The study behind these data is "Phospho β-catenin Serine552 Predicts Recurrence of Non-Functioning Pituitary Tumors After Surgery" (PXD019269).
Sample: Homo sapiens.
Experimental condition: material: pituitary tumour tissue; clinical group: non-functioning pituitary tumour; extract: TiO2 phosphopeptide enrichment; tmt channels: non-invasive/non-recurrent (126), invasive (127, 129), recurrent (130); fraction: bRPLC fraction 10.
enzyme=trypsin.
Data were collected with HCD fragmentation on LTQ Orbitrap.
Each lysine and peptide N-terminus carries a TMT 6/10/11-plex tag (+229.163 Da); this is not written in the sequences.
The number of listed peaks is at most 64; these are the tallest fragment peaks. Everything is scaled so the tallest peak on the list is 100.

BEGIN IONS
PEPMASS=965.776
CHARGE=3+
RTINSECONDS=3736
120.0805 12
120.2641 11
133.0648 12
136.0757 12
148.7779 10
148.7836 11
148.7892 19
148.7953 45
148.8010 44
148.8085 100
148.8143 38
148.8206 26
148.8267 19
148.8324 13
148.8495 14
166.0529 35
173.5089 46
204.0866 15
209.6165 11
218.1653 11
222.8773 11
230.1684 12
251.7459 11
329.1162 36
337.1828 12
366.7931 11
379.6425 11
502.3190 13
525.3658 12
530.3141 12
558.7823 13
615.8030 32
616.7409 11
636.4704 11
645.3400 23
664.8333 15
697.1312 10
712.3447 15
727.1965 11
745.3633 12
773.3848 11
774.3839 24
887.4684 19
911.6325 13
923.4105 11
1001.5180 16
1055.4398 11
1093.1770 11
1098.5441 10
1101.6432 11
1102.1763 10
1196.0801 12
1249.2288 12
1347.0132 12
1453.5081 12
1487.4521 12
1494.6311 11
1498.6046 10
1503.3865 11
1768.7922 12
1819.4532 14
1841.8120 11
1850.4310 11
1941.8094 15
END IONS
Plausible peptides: {"NSVDELNNNVEAVSQTSSSSFQYM[+15.9949]": "fairly high, 90%"}
Mods: oxidation on M24; Theoretical neutral mass: 2894.3079 Da; Intensity explained: 20%; Cleavages seen: 7 of 23; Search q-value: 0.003; Source protein: Fibrinogen beta chain (FGB, P02675); Taxon: Homo sapiens; Peptide ends: one end was not made by the enzyme
Ion assignments:
329.12: y(2)
166.05: y(1)
774.38: b(5)
645.34: b(4)
887.47: b(6)
1001.52: b(7)
502.32: a(3)
230.17: whole tag
530.31: b(3)
120.08: imm. F
136.08: imm. Y